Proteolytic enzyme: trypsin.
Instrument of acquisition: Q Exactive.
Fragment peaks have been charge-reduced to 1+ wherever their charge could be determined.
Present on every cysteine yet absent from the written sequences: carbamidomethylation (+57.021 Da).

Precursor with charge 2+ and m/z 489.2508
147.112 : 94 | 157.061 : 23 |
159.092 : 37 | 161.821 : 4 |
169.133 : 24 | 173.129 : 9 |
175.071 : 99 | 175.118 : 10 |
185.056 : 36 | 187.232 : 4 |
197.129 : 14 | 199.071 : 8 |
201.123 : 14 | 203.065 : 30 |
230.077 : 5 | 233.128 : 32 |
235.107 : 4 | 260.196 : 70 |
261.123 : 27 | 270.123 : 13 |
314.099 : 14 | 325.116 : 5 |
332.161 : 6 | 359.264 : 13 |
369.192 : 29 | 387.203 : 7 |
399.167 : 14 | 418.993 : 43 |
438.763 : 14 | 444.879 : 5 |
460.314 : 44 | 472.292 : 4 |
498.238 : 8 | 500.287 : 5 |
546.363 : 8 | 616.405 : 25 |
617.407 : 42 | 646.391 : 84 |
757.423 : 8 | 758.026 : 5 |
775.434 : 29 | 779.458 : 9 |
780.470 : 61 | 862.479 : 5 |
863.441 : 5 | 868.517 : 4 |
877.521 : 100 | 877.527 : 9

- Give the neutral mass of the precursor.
  (m/z − 1.00728) × 2 = 976.487 Da.

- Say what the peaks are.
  {"y1+": 147.11, "imm(W)": 159.09, "internal TV-CO": 173.13, "a2+": 175.07, "b2-H2O+": 185.06, "internal TV": 201.12, "b2+": 203.07, "y2+": 260.20, "b3-H2O+": 314.10, "y3+": 359.26, "internal WTV-H2O": 369.19, "internal WTV": 387.20, "y4+": 460.31, "internal WTVI": 500.29, "y5+": 646.39, "y6-H2O+": 757.42, "y6+": 775.43}

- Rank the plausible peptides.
  - DSEWTVIK (prob. 99%)

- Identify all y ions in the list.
  y1, y2, y3, y4, y5 and y6.

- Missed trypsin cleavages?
  Count: 0.